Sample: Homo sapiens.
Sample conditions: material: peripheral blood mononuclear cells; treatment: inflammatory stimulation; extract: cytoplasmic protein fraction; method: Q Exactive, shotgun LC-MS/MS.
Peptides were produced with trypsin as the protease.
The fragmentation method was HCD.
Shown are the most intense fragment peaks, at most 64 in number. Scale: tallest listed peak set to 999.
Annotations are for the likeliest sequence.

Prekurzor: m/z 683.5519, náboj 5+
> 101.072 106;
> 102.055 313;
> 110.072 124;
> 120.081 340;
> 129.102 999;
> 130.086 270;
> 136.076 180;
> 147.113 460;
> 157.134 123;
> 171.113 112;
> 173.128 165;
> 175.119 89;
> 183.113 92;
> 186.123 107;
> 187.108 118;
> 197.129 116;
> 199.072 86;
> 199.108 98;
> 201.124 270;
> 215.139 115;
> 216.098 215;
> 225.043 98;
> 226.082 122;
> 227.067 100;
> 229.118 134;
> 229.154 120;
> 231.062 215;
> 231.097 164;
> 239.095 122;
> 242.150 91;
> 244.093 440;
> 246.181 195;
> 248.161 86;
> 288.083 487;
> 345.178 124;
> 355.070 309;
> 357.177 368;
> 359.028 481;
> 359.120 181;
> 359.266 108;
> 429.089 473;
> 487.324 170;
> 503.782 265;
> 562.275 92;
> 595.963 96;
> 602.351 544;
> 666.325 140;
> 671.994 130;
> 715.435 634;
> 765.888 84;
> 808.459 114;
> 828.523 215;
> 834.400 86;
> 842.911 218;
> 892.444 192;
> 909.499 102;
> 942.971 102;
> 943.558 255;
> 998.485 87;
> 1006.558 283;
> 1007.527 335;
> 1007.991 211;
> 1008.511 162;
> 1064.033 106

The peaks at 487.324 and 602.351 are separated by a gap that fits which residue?
The peaks are 115.027 apart, matching aspartate (D) with residue mass 115.027.

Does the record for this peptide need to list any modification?
Negative.

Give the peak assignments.
147.113 y1 +K, 246.181 y2 +V, 359.266 y3 +L, 487.324 y4 +Q, 602.351 y5 +D, 715.435 y6 +L, 828.523 y7 +L, 345.178 b3 +KTD, 842.911 b14++, 562.275 b14+++, 892.444 b15++ +V, 942.971 b16++ +T, 671.994 b17+++ +E, 1064.033 b18++ +L, 129.102 y1-H2O, 130.086 y1-NH3, 229.154 y2-NH3, 834.400 b14-NH3++, 998.485 b17-H2O++, 357.177 int(LDQ), 359.120 int(NED), 101.072 Imm-Q, 102.055 Imm-E

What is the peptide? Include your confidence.
1) KTDKPRQEDKDDLDVTELTNEDLLDQLVK | 0.99

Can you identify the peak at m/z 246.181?
At m/z 246.181: y2, corresponding to the last 2 residues (VK), charge 1+.

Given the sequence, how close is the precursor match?
The error is +0.6 ppm, given a calculated m/z of 683.5515.

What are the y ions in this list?
y1, y2, y3, y4, y5, y6 and y7.

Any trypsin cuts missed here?
Number missed: 3, directly after K1, R6 and K10.